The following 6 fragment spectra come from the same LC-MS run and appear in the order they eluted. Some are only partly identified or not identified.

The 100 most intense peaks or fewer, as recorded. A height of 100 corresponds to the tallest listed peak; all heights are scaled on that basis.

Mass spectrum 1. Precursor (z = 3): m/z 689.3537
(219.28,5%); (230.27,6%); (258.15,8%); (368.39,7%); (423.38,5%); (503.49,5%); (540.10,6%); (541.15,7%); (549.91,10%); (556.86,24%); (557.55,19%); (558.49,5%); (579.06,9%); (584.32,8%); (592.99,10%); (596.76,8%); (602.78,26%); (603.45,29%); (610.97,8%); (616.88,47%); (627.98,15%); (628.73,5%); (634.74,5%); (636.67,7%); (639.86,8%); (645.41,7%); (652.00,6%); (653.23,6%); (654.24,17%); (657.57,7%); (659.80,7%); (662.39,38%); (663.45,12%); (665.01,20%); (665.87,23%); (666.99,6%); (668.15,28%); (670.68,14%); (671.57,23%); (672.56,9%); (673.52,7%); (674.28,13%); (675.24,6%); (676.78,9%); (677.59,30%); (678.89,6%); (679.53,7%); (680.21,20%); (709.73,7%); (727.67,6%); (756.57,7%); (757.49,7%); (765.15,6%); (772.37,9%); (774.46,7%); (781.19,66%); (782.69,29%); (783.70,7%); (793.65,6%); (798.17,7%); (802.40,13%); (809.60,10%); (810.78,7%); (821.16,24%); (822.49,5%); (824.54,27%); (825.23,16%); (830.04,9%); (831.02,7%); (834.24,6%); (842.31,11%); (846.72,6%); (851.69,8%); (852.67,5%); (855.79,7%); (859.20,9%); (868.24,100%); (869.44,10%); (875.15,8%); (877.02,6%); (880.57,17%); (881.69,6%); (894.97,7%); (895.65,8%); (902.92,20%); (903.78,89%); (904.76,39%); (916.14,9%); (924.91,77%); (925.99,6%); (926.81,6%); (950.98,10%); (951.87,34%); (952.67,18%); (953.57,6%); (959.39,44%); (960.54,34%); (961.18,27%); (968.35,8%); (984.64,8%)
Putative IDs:
* AWGGKEENLKAAQEEYIK selected as M+2 (confident)
Calculated mass: 2063.0324 Da
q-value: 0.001
Assigned peaks:
423.38 y3
809.60 y6
880.57 y7
654.24 y11(2+)
903.78 y16(2+)
258.15 b2
557.55 b10(2+)
592.99 b11(2+)
902.92 b16(2+)
959.39 b17(2+)
810.78 y6 M+1
881.69 y7 M+1

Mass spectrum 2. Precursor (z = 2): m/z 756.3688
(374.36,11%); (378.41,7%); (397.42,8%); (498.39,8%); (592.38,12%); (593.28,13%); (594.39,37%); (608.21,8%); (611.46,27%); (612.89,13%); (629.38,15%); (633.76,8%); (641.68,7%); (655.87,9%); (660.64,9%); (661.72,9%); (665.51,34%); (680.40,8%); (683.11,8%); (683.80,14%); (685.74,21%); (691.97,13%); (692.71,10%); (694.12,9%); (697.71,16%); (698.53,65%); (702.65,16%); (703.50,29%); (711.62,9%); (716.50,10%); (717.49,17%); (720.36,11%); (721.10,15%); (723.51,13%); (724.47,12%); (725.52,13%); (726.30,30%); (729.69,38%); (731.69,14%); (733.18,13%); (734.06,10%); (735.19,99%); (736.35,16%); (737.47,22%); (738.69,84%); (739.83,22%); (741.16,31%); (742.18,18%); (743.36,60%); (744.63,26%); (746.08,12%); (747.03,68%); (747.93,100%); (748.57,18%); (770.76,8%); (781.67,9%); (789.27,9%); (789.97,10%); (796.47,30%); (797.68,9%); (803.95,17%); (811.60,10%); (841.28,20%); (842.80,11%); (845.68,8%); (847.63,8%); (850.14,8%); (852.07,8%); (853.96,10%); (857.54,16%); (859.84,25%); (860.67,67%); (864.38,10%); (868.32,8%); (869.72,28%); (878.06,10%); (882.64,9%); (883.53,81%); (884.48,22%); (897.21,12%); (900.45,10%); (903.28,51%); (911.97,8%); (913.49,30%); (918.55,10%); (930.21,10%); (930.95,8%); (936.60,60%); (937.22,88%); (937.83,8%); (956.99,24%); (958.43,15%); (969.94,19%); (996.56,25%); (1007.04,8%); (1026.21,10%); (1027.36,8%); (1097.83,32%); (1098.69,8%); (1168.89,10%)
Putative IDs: unassigned

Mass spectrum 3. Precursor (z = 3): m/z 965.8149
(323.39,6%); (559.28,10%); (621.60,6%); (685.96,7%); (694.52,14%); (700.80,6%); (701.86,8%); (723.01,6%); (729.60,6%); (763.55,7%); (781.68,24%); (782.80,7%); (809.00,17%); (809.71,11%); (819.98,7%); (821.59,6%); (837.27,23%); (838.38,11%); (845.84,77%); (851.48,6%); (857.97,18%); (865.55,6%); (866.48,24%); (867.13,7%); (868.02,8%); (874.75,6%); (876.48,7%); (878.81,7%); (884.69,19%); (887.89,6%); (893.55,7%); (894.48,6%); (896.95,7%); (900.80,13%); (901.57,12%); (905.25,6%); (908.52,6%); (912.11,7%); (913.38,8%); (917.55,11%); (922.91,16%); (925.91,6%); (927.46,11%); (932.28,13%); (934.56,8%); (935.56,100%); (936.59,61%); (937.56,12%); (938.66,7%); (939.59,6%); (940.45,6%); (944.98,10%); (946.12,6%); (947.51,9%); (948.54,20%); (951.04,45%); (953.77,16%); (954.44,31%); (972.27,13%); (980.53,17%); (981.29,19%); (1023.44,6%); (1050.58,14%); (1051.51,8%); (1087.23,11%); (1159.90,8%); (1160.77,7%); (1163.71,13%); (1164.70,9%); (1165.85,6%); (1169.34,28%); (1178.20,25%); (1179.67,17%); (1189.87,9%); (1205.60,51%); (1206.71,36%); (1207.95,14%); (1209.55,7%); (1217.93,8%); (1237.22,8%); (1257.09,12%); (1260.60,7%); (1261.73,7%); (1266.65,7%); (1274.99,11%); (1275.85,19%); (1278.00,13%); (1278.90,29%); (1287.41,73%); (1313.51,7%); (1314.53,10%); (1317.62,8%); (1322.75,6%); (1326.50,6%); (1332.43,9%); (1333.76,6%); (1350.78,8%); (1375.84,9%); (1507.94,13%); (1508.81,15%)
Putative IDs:
* PFGN(+0.98)THNKFKLNYKPQEEYPDLSK (doubtful)
* PFGNTHN(+0.98)KFKLNYKPQEEYPDLSK (doubtful)
* PFGNTHNKFKLN(+0.98)YKPQEEYPDLSK (doubtful)
Assigned peaks under the best match:
559.28 y5
851.48 y7
980.53 y8
1205.60 y10
1333.76 y11
1189.87 y19(2+)
884.69 y22(3+)
845.84 b14(2+)
1169.34 b19(2+)
1274.99 b21(2+)
917.55 y15-H2O(2+) or b23(3+)
1206.71 y10 M+1

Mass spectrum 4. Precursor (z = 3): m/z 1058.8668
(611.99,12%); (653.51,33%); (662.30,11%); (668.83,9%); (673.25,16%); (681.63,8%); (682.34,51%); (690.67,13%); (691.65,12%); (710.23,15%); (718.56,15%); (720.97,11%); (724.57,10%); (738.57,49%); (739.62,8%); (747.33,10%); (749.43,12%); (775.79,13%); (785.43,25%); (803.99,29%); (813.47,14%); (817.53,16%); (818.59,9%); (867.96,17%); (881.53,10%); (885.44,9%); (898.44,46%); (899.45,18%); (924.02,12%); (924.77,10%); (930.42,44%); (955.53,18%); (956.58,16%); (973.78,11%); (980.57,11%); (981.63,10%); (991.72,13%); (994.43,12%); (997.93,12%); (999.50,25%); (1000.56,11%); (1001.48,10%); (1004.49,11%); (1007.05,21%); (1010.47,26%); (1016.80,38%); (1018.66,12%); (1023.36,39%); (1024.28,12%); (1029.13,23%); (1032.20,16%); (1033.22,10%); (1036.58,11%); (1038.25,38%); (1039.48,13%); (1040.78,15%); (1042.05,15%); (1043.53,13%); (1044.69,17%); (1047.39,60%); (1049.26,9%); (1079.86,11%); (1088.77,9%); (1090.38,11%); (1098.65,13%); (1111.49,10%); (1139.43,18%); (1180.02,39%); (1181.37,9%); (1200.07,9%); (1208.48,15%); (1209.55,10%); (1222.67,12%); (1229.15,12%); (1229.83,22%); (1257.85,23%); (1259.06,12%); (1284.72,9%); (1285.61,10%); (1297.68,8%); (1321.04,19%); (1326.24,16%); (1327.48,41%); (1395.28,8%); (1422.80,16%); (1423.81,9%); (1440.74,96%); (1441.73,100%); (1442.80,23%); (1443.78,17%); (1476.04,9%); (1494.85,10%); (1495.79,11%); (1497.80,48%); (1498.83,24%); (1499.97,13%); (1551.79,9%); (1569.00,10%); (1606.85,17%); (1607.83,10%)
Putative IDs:
* ALSDHH(+57.02)VYLEGTLLKPNMVTPGHAC(+57.02)TQK (doubtful)
* ALSDH(+57.02)HVYLEGTLLKPNMVTPGHAC(+57.02)TQK (doubtful)
* ALSD(+57.02)HHVYLEGTLLKPNMVTPGHAC(+57.02)TQK (doubtful)
* (+57.02)-ALSDHHVYLEGTLLKPNMVTPGHAC(+57.02)TQK (doubtful)
Assigned peaks under the best match:
898.44 y8
999.50 y9
1098.65 y10
1440.74 y13
1180.02 y21(2+)
1229.15 y22(2+)
1326.24 y23(2+)
930.42 y24(3+)
1495.79 y26(2+)
817.53 b7
980.57 b8
1222.67 b10
611.99 b10(2+)
1606.85 b14
803.99 b14(2+)
867.96 b15(2+)
973.78 b17(2+)
1088.77 b19(2+)
1139.43 b20(2+)
1284.72 b23(2+)
1441.73 b26-H2O(2+)
818.59 b7 M+1
899.45 y8 M+1
1000.56 y9 M+1
1607.83 b14 M+1

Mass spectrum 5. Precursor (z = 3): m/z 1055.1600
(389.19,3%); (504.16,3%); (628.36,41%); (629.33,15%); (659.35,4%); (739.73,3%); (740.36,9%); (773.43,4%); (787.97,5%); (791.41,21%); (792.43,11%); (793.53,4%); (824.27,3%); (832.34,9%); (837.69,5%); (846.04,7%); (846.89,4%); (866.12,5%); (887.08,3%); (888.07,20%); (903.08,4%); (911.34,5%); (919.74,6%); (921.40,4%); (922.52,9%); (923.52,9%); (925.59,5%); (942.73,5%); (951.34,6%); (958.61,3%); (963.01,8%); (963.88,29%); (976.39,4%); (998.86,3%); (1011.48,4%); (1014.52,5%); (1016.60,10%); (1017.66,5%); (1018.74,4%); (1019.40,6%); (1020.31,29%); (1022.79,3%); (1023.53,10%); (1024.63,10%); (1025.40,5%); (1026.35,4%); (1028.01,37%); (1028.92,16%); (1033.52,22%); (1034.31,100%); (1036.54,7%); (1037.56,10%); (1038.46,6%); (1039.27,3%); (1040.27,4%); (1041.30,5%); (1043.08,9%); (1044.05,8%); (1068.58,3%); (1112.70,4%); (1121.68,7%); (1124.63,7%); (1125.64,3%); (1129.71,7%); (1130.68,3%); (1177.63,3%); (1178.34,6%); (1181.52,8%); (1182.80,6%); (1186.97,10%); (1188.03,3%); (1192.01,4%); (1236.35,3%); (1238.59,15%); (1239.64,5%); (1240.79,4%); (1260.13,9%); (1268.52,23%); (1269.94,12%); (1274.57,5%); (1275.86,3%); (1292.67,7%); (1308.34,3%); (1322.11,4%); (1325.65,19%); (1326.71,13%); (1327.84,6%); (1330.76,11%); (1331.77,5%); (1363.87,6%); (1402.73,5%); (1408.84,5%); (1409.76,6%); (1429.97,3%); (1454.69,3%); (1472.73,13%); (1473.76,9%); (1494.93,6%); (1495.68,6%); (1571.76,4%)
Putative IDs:
* C(+57.02)DIDIRKDLYAN(+0.98)NVM(+15.99)SGGTTMYPGIADR (tentative)
* C(+57.02)DIDIRKDLYANN(+0.98)VM(+15.99)SGGTTMYPGIADR (doubtful)
* C(+57.02)DIDIRKDLYANNVM(+15.99)SGGTTMYPGIADR selected as M+1 (doubtful)
Assigned peaks under the best match:
628.36 y6
791.41 y7
922.52 y8
1023.53 y9
1124.63 y10
1181.52 y11
1238.59 y12
1325.65 y13
1472.73 y14
1571.76 y15
1330.76 y24(2+)
389.19 b3
504.16 b4
1016.60 b8
1129.71 b9
1292.67 b10
1020.31 b18(2+)
1121.68 b20(2+)
1186.97 b21(2+)
1268.52 b22(2+)
1454.69 y14-H2O
963.88 b16(2+) or y26(3+)
629.33 y6 M+1
792.43 y7 M+1
1017.66 b8 M+1
1125.64 y10 M+1
1130.68 b9 M+1
1239.64 y12 M+1
1326.71 y13 M+1
1473.76 y14 M+1

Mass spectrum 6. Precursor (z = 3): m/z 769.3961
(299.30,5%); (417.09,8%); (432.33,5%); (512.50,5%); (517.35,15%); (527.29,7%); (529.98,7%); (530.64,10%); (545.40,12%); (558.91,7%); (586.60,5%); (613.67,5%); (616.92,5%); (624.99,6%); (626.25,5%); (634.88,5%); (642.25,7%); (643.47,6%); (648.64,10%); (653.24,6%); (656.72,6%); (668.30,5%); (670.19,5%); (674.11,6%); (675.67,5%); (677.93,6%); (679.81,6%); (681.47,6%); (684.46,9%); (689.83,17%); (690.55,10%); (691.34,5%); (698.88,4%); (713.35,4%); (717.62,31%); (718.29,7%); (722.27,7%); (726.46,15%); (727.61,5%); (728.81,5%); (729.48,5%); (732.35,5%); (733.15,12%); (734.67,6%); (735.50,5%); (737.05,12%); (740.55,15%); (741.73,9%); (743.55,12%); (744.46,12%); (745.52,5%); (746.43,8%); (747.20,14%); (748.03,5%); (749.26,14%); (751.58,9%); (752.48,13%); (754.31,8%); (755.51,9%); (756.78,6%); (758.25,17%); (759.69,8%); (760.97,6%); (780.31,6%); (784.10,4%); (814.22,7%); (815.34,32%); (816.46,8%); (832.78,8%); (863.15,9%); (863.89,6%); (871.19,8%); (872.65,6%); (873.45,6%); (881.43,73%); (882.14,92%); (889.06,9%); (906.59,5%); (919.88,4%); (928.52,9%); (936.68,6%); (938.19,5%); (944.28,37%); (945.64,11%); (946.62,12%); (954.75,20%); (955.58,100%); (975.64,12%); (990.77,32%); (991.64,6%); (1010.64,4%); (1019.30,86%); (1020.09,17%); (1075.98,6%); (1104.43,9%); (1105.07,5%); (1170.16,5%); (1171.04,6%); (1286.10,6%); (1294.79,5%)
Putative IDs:
* VGIGAFPTEQINEIGDLLQNR with a sodium ion in place of a proton (+21.982 Da) (unlocalised) (fairly confident)
Assigned peaks:
417.09 y3
758.25 y6
815.34 y7
928.52 y8
717.62 y12(2+)
881.43 y15(2+)
990.77 y17(2+)
1019.30 y18(2+)
1104.43 y20(2+)
545.40 b6
642.25 b7
743.55 b8
689.83 b13(2+)
746.43 b14(2+)
889.06 b17(2+)
945.64 b18(2+)
527.29 b6-H2O
517.35 a6
832.78 y14(2+) or b16(2+)
816.46 y7 M+1

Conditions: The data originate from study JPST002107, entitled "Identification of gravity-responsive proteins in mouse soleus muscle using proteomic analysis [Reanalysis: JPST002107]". Source species: Mus musculus. Protease used: trypsin. These are CID spectra acquired on LTQ Orbitrap Elite. Expect fragment mass errors of up to 0.5 m/z.